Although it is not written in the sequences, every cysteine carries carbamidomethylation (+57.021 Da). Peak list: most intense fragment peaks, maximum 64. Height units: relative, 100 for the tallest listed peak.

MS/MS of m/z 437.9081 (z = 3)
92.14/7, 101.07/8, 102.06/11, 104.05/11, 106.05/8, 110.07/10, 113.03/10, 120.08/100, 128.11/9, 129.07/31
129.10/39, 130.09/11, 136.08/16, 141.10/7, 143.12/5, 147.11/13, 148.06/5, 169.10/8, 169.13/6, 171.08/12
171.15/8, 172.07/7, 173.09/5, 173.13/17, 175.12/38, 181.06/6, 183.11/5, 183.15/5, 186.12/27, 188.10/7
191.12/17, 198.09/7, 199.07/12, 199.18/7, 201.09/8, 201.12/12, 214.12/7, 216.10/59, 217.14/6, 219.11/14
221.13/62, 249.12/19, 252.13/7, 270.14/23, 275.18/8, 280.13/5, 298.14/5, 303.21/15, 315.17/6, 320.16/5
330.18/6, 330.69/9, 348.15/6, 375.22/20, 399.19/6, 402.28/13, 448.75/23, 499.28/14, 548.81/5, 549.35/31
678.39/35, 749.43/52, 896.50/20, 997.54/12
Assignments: Imm-F (120.08) | internal-TF-CO (221.13) | b2 (216.10) | y6 (749.43) | y1 (175.12) | y5 (678.39) | y4 (549.35) | internal-NV-CO (186.12) | y7^2 (448.75) | y7 (896.50) | y6^2 (375.22) | internal-TF (249.12) | internal-FA-CO (191.12) | internal-VT-CO (173.13) | y2 (303.21) | y8^2 (499.28) | internal-FA (219.11) | y3 (402.28) | y8 (997.54) | internal-VT (201.12) | b2-NH3 (199.07) | Imm-E (102.06) | y5-H2O^2 (330.69) | y4^2 (275.18) | internal-AE (201.09) | b2-H2O (198.09) | internal-NV (214.12) | a2 (188.10) | b3 (315.17) | internal-FAE (348.15) | b4-NH3 (399.19) | internal-VT-H2O (183.11) | b3-NH3 (298.14) | y9^2 (548.81) | internal-AE-CO (173.09) | internal-TFA (320.16)
Suggested sequence: TNVTFAEFVKR
Confidence in the match: very strong, 99%
Could also be: none
PTMs: none | Molecular formula: C60H94N16O17 | Bond coverage: 9 of 10 | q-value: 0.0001 | Protein: Diaminopimelate epimerase (dapF, C7GD72) | Protein's organism: Roseburia intestinalis | Order not shown by the fragments: T1-N2

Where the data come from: The sample was obtained from Roseburia intestinalis L1-82. Experimental condition: strain: L1-82; genome: PRJNA30005; medium: YCFA with 0.5% glucose; time: mid-exponential phase. Digestion of the proteins employed trypsin. Instrument used: Q Exactive. Fragmentation used: HCD.